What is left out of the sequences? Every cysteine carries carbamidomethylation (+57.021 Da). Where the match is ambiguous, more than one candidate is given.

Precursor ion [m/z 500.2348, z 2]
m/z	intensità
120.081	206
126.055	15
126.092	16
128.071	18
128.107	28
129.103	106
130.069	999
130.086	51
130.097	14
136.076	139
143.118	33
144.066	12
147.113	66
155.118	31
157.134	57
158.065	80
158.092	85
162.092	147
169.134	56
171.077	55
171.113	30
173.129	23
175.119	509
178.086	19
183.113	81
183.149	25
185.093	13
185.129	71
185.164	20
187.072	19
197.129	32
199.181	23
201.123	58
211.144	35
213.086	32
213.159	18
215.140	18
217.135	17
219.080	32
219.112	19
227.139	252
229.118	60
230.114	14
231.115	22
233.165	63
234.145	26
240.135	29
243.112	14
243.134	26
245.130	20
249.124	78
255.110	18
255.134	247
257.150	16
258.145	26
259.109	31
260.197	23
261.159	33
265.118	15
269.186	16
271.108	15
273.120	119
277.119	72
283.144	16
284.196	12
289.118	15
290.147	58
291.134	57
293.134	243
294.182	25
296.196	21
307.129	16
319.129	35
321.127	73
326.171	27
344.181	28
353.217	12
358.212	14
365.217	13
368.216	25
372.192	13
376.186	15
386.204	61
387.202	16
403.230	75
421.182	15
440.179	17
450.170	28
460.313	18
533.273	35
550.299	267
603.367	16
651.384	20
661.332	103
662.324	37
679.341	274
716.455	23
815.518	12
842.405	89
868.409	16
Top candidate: [Delta:H(2)C(2)]-MYEFLDR
How sure: 90%
Modifications: an acetaldehyde adduct on the N-terminus
Precursor mass error: +1.9 ppm
Cleavages seen: 6 of 6
Source protein: Large ribosomal subunit protein uL5 (rplE, Q73PM0)
Location: 100-106
Neutral mass: 998.455 Da
Residues whose order the peaks leave open: none
Annotation: 175.119 is y1, 290.147 is y2, 403.230 is y3, 550.299 is y4, 679.341 is y5, 842.405 is y6, 158.065 is b1, 321.127 is b2, 450.170 is b3, 158.092 is y1-NH3, 273.120 is y2-NH3, 386.204 is y3-NH3, 533.273 is y4-NH3, 661.332 is y5-H2O, 130.069 is a1, 293.134 is a2, 201.123 is int(LD-CO), 229.118 is int(LD), 233.165 is int(FL-CO), 249.124 is int(EF-CO), 259.109 is int(EF-H2O), 261.159 is int(FL), 277.119 is int(EF), 376.186 is int(FLD), 440.179 is int(YEF), 120.081 is immonium F, 136.076 is immonium Y

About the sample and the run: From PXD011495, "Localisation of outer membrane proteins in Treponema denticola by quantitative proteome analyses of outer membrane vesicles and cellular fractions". Sample source (organism): Treponema denticola ATCC 35405. Sample details: strain: ATCC 35405. The peptides result from digestion with trypsin. Spectra from Q Exactive, fragmentation method HCD.